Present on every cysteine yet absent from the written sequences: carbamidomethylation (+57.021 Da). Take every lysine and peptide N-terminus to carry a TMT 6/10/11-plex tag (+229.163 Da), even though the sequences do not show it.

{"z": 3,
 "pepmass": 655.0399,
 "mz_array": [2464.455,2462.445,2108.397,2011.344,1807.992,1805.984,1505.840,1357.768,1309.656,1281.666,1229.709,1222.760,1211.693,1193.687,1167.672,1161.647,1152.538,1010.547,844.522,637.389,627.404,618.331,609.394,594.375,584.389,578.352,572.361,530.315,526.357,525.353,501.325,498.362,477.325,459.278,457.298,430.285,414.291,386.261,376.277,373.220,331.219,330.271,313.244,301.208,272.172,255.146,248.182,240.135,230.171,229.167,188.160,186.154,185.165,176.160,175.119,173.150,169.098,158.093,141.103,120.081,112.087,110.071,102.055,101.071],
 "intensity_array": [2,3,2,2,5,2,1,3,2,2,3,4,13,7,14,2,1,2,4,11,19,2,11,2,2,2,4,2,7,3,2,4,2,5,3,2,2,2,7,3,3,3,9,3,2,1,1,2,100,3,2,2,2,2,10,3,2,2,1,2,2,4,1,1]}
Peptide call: TQFPVSTESQKPR
Est. probability: 90%
Modified residues: only the fixed ones | Chemical formula: C81[13C]8H145N21[15N]2O26 | Precursor mass error: +2.0 ppm | Matched intensity: 42% | Bonds covered: 7 of 12 | Observed mass: 1962.098 Da | Order not shown by the fragments: P4-V5, S6-E8, S9-K11
Interpreted peaks: 175.119: y1, 272.172: y2, 844.522: y5, 1161.647: y8, 1357.768: y10, 331.219: b1, 459.278: b2, 158.093: y1-NH3, 255.146: y2-NH3, 578.352: a3, 101.071: Imm-Q, 102.055: Imm-E, 112.087: Imm-R-NH3, 120.081: Imm-F, 230.171: intact tag

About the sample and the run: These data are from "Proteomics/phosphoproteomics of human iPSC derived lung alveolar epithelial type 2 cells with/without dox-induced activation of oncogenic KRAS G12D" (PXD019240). The sample originates from Homo sapiens. Conditions of this sample: strain: iPSC line with NKX2-1 GFP and SFTPC tdTomato reporters; material: iPSC-derived alveolar epithelial type 2 cells; genotype: doxycycline-inducible KRAS G12D in AAVS1; extract: whole proteome; tmt mix: doxycycline vs vehicle. The proteins underwent trypsin digestion. Mass spectrometer: Q Exactive HF-X. Fragment m/z values are singly charged equivalents where a charge could be assigned, and as recorded otherwise.